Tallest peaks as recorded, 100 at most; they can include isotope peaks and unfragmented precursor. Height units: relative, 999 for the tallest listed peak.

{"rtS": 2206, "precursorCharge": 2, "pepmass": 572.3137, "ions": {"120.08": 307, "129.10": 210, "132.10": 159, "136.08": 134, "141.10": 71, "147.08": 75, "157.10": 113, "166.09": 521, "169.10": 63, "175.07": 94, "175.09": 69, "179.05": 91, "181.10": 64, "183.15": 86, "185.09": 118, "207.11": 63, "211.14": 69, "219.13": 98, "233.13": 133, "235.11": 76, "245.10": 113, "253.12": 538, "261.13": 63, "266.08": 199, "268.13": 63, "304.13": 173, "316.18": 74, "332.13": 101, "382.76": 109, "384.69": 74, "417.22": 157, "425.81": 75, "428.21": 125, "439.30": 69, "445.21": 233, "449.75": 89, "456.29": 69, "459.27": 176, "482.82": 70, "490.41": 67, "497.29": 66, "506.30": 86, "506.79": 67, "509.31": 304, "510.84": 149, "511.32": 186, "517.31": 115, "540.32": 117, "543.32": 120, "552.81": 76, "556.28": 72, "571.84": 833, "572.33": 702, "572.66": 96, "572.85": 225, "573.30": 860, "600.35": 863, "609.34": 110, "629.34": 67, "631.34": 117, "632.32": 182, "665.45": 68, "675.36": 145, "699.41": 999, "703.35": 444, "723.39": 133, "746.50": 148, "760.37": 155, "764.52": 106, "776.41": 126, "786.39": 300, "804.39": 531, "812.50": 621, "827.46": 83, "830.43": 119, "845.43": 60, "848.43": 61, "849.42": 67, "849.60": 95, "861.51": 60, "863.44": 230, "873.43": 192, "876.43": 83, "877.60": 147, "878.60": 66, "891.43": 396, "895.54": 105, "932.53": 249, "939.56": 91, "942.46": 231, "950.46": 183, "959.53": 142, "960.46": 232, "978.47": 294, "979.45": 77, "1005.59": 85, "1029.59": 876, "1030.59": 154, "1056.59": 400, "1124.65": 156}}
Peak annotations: 132.10 y1 +L, 456.29 y4 +PRA, 543.32 y5 +S, 600.35 y6 +G, 699.41 y7 +V, 812.50 y8 +I, 959.53 y9 +M(ox), 1056.59 y10 +P, 185.09 b2 +SP, 332.13 b3 +M(ox), 445.21 b4 +I, 895.54 y9-CH4SO, 268.13 b3-CH4SO, 157.10 a2, 304.13 a3, 417.22 a4, 540.32 p-CH4SO(2+)
ID: SPM(ox)IVGSPRAL (prob. 99%)
PTMs: oxidation on M3
Calculated monoisotopic mass: 1142.6118 Da
Precursor mass error: +0.9 ppm
Intensity explained: 24%
Cleavages seen: 8 of 10
Protein: Myeloid-associated differentiation marker (MYADM, Q96S97)
Species: Homo sapiens
Order not fixed by the main ion series: P8-A10

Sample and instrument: Sample species: Homo sapiens. The study identifies influenza B virus peptides presented by HLA-B*07:02, -B*08:01 and -B*35:01, using C1R B-lymphoblastoid cells transfected with each allele, infected with influenza B or left uninfected, and profiling HLA class I immunopeptidomes. This deposit holds the uninfected C1R.B*07:02 and C1R.B*35:01 samples, each split into 9 peptide fraction pools. Conditions of this sample: strain: C1R.B*07:02; material: B-lymphoblastoid cells; genotype: transfected with HLA-B*07:02; treatment: uninfected; extract: HLA class I peptides immunopurified with W6/32 antibody; fraction: pool 8. No protease was added before measurement. The instrument used was Q Exactive.